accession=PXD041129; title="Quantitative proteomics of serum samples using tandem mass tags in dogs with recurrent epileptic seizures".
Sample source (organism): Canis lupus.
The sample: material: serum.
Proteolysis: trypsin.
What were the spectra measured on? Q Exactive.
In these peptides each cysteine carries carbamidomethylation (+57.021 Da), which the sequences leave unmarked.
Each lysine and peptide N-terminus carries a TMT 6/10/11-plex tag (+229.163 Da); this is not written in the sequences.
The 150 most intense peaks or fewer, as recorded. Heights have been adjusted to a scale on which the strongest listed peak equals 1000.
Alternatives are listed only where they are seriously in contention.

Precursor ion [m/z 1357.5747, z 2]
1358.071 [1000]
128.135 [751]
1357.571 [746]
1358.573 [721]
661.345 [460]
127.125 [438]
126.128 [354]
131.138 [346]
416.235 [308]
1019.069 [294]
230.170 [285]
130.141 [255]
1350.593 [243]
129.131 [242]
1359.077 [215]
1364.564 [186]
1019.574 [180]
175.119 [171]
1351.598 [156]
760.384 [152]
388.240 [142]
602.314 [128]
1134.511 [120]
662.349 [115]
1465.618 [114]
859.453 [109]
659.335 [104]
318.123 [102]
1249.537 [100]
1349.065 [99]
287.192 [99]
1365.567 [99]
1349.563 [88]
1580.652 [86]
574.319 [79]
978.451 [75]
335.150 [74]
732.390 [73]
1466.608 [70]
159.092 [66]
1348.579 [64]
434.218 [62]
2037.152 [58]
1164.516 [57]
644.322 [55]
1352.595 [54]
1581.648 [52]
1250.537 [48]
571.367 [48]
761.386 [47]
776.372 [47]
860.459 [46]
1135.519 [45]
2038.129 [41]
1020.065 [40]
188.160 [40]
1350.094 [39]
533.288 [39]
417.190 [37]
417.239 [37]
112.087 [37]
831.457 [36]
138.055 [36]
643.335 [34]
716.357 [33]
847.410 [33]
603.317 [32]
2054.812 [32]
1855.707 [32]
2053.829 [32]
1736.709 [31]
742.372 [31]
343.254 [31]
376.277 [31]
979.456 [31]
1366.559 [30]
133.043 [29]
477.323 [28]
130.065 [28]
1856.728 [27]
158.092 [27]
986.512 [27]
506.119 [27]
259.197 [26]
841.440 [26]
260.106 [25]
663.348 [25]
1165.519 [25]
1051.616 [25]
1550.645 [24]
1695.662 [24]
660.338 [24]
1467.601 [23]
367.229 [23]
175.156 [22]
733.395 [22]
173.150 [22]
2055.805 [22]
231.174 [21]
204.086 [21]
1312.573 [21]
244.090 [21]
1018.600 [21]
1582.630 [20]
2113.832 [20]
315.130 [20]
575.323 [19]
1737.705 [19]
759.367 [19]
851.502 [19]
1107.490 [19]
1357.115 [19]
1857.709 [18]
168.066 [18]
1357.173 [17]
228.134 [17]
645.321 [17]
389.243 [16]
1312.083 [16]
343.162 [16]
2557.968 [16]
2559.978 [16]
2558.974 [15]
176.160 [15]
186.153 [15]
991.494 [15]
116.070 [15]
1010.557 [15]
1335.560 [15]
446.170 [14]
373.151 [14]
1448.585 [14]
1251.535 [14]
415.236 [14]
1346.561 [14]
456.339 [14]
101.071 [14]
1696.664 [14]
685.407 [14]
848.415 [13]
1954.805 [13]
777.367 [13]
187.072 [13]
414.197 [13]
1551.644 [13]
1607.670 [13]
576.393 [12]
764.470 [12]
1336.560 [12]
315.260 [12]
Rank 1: GEWGTVCDDDWGEMADQVVCR
Chance of being right: 99%
Monoisotopic mass: 2713.1410 Da | Precursor error: -2.3 ppm | Bonds covered: 20 of 20 | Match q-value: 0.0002 | Protein match: Apoptosis inhibitor of macrophage (CD5L, W8VYQ1) | Residues: 255-275 | Observed mass: 2713.135 Da | Stretches of unproven order: none
Peak labels:
1358.071,precursor^2+i
128.135,tag reporter
1357.571,precursor^2
1358.573,precursor^2+2i
661.345,y5
127.125,tag reporter
126.128,tag reporter
131.138,tag reporter
416.235,b2
230.170,tag ion
130.141,tag reporter
1350.593,y11
129.131,tag reporter
1359.077,precursor^2+3i
1364.564,b10
175.119,y1
1351.598,y11+i
760.384,b5
388.240,a2
602.314,b3
1134.511,b8
662.349,y5+i
1465.618,y12
859.453,b6
659.335,b4
318.123,y2-17
1249.537,b9
287.192,b1
1365.567,b10+i
1580.652,y13
574.319,a3
978.451,y8
335.150,y2
732.390,a5
159.092,imm. W
1348.579,precursor-18^2
434.218,y3
1164.516,y10
644.322,y5-17
1352.595,y11+2i
1581.648,y13+i
1250.537,b9+i
761.386,b5+i
776.372,y6
860.459,b6+i
1135.519,b8+i
533.288,y4
417.190,y3-17
417.239,b2+i
112.087,imm. R-17
831.457,a6
847.410,y7
603.317,b3+i
1855.707,y15
2053.829,b16
1736.709,b13
742.372,b5-18
979.456,y8+i
1366.559,b10+2i
133.043,imm. C(cam)
158.092,y1-17
506.119,int(CDDD)
259.197,a1
841.440,b6-18
260.106,int(VC)
663.348,y5+2i
1165.519,y10+i
1550.645,b11
1695.662,y14
660.338,b4+i
733.395,a5+i
231.174,tag ion+i
315.130,int(ADQ)
575.323,a3+i
1737.705,b13+i
1107.490,y9
228.134,int(QV)
645.321,y5-17+i
389.243,a2+i
343.162,int(DQV)
446.170,int(MADQ)
373.151,int(EWG)
1448.585,y12-17
1251.535,b9+2i
1346.561,b10-18
101.071,imm. Q
1696.664,y14+i
848.415,y7+i
187.072,int(GE)
414.197,int(ADQV)
1551.644,b11+i
1607.670,b12
1336.560,a10